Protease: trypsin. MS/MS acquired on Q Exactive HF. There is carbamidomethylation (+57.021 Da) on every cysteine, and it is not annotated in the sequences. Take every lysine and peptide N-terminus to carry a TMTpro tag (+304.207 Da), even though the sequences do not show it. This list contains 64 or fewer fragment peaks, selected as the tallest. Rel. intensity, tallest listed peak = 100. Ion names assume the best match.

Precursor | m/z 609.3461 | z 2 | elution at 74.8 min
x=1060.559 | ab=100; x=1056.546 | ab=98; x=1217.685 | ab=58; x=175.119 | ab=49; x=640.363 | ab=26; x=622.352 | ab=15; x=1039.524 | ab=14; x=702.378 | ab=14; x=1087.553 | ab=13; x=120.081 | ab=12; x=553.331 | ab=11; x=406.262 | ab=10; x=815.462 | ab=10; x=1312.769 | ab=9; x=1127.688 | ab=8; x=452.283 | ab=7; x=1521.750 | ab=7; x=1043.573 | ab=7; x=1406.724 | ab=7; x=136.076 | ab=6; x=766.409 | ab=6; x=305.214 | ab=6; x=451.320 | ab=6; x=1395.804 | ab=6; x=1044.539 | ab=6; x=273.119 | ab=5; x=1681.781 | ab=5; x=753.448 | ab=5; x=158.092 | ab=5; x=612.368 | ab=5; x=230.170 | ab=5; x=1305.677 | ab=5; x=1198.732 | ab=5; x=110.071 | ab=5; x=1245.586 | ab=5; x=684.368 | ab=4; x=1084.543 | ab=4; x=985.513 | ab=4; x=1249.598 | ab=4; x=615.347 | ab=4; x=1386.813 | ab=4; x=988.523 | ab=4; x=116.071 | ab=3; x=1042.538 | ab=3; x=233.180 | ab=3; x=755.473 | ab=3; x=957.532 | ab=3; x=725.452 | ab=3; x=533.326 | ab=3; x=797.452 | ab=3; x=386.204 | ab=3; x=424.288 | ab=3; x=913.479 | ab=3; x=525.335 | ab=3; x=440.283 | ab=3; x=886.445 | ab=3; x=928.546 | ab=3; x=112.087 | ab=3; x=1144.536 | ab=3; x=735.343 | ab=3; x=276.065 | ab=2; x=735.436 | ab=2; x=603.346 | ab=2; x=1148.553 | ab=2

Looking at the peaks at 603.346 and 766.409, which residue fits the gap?
Observed difference: 163.063. Matching residue: tyrosine (Y). Residue mass: 163.063.

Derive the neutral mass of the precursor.
Mass (neutral) 1216.678 Da, computed as (m/z − 1.00728) × 2.

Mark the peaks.
175.119 → y1 +R
603.346 → y5
766.409 → y6 +Y
452.283 → b1 +F
615.347 → b2 +Y
702.378 → b3 +S
815.462 → b4 +L
928.546 → b5 +L
1043.573 → b6 +D
158.092 → y1-17
273.119 → y2-17
386.204 → y3-17
684.368 → b3-18
797.452 → b4-18
424.288 → a1
1217.685 → precursor
112.087 → immonium R-17
120.081 → immonium F
136.076 → immonium Y
305.214 → cleaved tag

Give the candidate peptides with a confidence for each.
#1 FYSLLDR: very strong, 99%

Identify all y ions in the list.
y1, y5 and y6.